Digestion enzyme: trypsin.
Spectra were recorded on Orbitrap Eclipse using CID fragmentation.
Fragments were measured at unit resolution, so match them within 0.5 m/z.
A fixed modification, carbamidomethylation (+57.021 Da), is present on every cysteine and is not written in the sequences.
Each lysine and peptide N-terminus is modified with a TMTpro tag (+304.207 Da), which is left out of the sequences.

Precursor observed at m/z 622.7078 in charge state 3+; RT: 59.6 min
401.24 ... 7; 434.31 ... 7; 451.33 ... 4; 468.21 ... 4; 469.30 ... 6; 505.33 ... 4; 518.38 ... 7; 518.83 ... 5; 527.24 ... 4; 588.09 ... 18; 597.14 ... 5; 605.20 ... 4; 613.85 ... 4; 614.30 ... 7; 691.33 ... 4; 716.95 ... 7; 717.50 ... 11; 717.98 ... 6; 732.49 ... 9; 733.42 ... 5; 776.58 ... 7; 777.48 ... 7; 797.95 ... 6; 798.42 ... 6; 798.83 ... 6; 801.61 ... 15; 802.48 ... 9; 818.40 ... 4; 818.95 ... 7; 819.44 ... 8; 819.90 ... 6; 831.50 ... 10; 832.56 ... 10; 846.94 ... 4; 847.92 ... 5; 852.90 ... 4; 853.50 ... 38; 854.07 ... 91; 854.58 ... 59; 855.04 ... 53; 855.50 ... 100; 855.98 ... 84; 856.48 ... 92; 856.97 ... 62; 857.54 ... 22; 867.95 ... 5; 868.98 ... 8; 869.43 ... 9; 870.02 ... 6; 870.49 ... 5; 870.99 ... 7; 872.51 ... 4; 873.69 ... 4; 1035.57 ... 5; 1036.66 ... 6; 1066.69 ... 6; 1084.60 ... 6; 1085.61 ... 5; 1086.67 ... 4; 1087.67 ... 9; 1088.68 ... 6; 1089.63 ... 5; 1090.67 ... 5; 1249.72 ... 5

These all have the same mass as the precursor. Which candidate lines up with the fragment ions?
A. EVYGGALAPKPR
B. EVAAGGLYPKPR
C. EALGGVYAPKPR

Option C: EALGGVYAPKPR. Matches (b and y ions) = 7 for A, 7 for B and 12 for C.

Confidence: 0.99
Annotation: y5-NH3 at 855.50; y5-H2O at 854.58; y8-NH3^2+ at 588.09; y4 at 801.61; b6 at 831.50; b5 at 732.49; y4 iso1 at 802.48; y11^2+ at 716.95; y6^2+ at 518.38; b1 at 434.31; y6 at 1035.57; b5 iso1 at 733.42; b2 at 505.33; y5 at 872.51